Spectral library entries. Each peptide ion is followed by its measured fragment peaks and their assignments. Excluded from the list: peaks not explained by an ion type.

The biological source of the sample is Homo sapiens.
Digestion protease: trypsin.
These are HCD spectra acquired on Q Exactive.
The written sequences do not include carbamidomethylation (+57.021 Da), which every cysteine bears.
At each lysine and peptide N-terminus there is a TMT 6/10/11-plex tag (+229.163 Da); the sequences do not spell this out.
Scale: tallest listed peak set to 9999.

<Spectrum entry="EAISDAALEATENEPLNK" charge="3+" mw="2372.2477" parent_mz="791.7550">
<mz>226.0821 230.1702 243.1338 244.0928 331.2184 345.1405 350.7312 359.2128 376.2758 430.2504 473.2938 490.3188 543.3340 603.4039 630.3672 683.4289 700.4556 745.3928 811.4899 816.4304 829.4979 859.4744 887.4674 926.5107 943.5439 1000.5498 1129.5936 1173.6331 1200.6311</mz>
<intensity>631 5356 1052 547 388 395 778 713 3257 1683 393 3506 2394 1362 595 394 9374 5673 556 4311 815 799 9999 497 1180 2350 1760 613 609</intensity>
<assignment>"int. EN-H2O" "cleaved tag" "int. LE" "int. EN" "a1" "int. TEN" "y4++" "b1" "y1" "b2" "y2-NH3" "y2" "b3" "y3" "b4" "y4-NH3" "y4" "b5" "y5-H2O" "b6" "y5" "a7" "b7" "y6-NH3" "y6" "b8" "b9" "y8" "b10"</assignment>
</Spectrum>
Estimated probability: 99%

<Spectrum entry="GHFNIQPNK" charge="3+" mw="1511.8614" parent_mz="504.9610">
<mz>120.0810 212.6290 230.1702 262.1187 286.1630 287.1917 294.1897 334.1786 343.1844 376.2758 396.2557 399.7266 424.2506 473.2925 490.3192 543.3243 571.3188 587.3717 657.3676 685.3625 698.4035 770.4513 798.4474</mz>
<intensity>4653 896 4836 599 1970 1165 541 350 9999 3896 2015 1080 8378 597 2729 867 1625 8271 635 3830 1628 767 629</intensity>
<assignment>"imm F" "b2++" "cleaved tag" "int. FN" "b3++" "b1" "y3++" "b4-H2O++" "b4++" "y1" "a2" "b5++" "b2" "y2-NH3" "y2" "a3" "b3" "y3" "a4" "b4" "y4-NH3" "a5" "b5"</assignment>
</Spectrum>
Estimated probability: 99%